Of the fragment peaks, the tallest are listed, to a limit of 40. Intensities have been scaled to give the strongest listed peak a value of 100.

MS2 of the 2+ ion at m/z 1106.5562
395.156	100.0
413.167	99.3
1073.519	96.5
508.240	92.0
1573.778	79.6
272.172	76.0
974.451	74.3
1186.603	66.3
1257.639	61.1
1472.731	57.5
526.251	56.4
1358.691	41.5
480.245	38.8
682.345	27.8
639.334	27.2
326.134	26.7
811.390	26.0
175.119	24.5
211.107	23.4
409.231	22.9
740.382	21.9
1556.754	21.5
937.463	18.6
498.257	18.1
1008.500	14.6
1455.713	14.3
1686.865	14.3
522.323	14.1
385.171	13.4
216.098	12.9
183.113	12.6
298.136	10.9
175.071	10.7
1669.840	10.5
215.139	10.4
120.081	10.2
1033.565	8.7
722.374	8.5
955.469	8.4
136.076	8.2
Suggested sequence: [Gln->pyro-Glu]-QVDSLLTNTAIVYEC[Carbamidomethyl]LHPR (prob. 99%)
Modified residues: cyclisation to pyroglutamate on the N-terminus and carbamidomethylation on C15; Elemental formula: C97H154N26O31S; Calculated monoisotopic mass: 2211.0994 Da; Explained intensity: 94%; Measured neutral mass: 2211.098 Da
Peaks accounted for: 136.076 imm. Y | 175.119 y1 | 183.113 a2 | 211.107 b2 | 215.139 internal LT | 216.098 internal TN | 272.172 y2 | 298.136 a3 | 326.134 b3 | 385.171 a4 | 395.156 b4-H2O | 409.231 y3 | 413.167 b4 | 498.257 a5 | 508.240 b5-H2O | 526.251 b5 | 639.334 b6 | 682.345 y5 | 722.374 b7-H2O | 740.382 b7 | 811.390 y6 | 937.463 b9-H2O | 955.469 b9 | 974.451 y7 | 1008.500 b10-H2O | 1073.519 y8 | 1186.603 y9 | 1257.639 y10 | 1358.691 y11 | 1455.713 y12-NH3 | 1472.731 y12 | 1556.754 y13-NH3 | 1573.778 y13 | 1669.840 y14-NH3 | 1686.865 y14

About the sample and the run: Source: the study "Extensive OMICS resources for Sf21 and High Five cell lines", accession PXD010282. The study covers Spodoptera frugiperda and Trichoplusia ni. Experimental condition: strain: Sf21; material: cells; extract: tryptic peptides, high pH reversed-phase prefractionated; method: MaxQuant Andromeda peak list, HCD FTMS. The protein sample was treated with trypsin for digestion. Where isotope peaks gave a fragment's charge, it was converted to its singly charged m/z.